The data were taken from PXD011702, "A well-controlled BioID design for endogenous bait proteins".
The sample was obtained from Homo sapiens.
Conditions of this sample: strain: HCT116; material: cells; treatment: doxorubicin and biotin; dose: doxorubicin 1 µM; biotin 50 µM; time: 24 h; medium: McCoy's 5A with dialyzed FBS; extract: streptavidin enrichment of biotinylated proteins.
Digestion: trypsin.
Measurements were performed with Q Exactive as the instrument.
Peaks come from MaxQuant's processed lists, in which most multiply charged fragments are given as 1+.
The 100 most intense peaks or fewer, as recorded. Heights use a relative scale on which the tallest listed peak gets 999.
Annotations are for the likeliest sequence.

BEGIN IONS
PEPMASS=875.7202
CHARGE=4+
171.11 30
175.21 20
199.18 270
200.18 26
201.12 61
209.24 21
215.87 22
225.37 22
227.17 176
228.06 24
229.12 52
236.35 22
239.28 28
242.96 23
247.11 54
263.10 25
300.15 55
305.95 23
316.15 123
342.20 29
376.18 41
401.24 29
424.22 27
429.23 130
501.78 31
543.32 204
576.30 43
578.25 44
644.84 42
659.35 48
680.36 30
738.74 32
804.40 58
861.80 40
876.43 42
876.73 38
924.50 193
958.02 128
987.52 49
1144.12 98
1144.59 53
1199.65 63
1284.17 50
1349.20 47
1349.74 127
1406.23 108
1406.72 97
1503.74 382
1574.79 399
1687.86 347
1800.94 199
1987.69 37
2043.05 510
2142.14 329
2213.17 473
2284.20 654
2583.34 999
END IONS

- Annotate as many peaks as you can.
  y_5 543.32
y_8 924.50
y_11^2 659.35
y_13 1503.74
y_14 1574.79
y_15 1687.86
y_16 1800.94
y_18 2043.05
y_19 2142.14
y_20 2213.17
y_21 2284.20
y_24 2583.34
y_24^3 861.80
y_26^2 1406.23
b_2 227.17
b_4 429.23
b_7 804.40
a_2 199.18
internal-IG 171.11
internal-LS 201.12
internal-DL 229.12
internal-FD 263.10
internal-IGE 300.15
internal-LSD 316.15
internal-VEL 342.20
internal-DLF 376.18
a_2 13C 200.18

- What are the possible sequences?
  ILSDLFDIGELAAVELLLAGEHQQPHFPGLTR
Confidence: almost certain, 99%

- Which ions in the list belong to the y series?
  y5, y8, y11, y13, y14, y15, y16, y18, y19, y20, y21, y24 and y26.

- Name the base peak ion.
  Assignment for m/z 2583.34: y_24, i.e. the last 24 residues (GELAAVELLLAGEHQQPHFPGLTR), charge 1+.

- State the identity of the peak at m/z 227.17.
  Ion: b_2. m/z: 227.17. Corresponds to the first 2 residues (IL), charge 1+.